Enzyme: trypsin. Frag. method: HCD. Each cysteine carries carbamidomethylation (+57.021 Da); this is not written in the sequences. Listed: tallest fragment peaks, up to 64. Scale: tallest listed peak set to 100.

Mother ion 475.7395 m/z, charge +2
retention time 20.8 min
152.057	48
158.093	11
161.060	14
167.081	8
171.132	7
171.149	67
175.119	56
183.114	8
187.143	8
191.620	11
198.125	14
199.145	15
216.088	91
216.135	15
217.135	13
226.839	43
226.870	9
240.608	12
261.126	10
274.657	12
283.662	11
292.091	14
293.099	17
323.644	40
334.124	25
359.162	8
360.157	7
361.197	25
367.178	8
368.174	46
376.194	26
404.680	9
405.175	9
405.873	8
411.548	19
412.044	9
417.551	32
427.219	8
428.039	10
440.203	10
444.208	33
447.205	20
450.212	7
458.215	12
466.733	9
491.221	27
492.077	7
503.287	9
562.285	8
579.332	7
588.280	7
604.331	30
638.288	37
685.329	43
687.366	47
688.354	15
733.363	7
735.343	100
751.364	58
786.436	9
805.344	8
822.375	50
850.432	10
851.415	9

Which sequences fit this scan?
KSPFDSGGR
Probability correct: 0.99
Could also be: none in contention

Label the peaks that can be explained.
158.09 is y1-NH3 | 175.12 is y1 | 198.13 is b2-H2O | 216.14 is b2 | 360.16 is int PFD | 368.17 is y7^2 | 376.19 is y4 | 466.73 is precursor-H2O^2 | 491.22 is y5 | 638.29 is y6 | 735.34 is y7 | 805.34 is y8-NH3 | 822.38 is y8

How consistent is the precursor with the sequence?
From the calculated m/z, 475.7381, an error of +2.8 ppm follows.

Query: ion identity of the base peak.
m/z 735.343: y7, the last 7 residues (PFDSGGR), charge 1+.

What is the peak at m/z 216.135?
The ion observed at m/z 216.135 is b2. It represents the first 2 residues (KS), charge 1+.

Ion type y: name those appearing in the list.
y1, y4, y5, y6, y7 and y8.